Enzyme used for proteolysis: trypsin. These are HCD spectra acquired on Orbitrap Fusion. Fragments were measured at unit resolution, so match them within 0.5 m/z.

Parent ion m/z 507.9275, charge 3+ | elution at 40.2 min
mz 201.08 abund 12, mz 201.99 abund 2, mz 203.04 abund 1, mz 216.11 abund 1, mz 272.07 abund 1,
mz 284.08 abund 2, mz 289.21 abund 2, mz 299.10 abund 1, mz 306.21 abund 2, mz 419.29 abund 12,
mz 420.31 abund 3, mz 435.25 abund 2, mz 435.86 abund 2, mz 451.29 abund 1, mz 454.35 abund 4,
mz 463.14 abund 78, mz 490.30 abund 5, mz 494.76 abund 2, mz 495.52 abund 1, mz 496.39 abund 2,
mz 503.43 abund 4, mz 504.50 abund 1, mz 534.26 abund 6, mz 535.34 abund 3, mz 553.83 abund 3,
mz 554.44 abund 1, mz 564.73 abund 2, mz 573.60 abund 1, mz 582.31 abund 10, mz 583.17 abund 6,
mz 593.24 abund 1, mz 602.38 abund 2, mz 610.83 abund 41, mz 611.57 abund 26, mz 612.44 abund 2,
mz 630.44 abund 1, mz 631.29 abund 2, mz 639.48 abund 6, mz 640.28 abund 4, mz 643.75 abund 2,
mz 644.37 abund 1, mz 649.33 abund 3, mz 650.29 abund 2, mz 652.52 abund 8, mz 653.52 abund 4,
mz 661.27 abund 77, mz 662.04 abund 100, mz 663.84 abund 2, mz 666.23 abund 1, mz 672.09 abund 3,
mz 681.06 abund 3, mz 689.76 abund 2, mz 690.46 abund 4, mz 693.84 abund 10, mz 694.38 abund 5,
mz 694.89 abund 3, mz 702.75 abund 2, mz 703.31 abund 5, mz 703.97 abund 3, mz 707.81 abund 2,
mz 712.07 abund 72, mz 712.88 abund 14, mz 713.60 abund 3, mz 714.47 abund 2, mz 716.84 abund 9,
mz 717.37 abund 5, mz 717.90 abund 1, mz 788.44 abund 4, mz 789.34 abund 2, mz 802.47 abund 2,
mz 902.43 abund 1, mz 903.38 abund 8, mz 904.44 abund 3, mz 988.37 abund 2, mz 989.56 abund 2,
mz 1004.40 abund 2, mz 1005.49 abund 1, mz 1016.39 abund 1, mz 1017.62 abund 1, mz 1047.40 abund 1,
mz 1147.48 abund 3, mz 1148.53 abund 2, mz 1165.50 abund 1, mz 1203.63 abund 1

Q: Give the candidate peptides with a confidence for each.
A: VTTGGTSLRDDIMR
Probability: 0.99

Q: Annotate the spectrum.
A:
419.29,y3
534.26,y4
649.33,y5
503.43,y8^2+
553.83,y9^2+
582.31,y10^2+
610.83,y11^2+
661.27,y12^2+
712.07,y13^2+
201.08,b2
717.37,b8
788.44,y6-NH3
652.52,y12-H2O^2+
284.08,b3-H2O
420.31,y3 isotope
535.34,y4 isotope
789.34,y6-NH3 isotope

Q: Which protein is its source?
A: DEAD-box ATP-dependent RNA helicase 12 (RH12, Q9M2E0), residues 225 to 238 (other genes whose proteins hold it: 2).

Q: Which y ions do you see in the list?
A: y3, y4, y5, y8, y9, y10, y11, y12 and y13.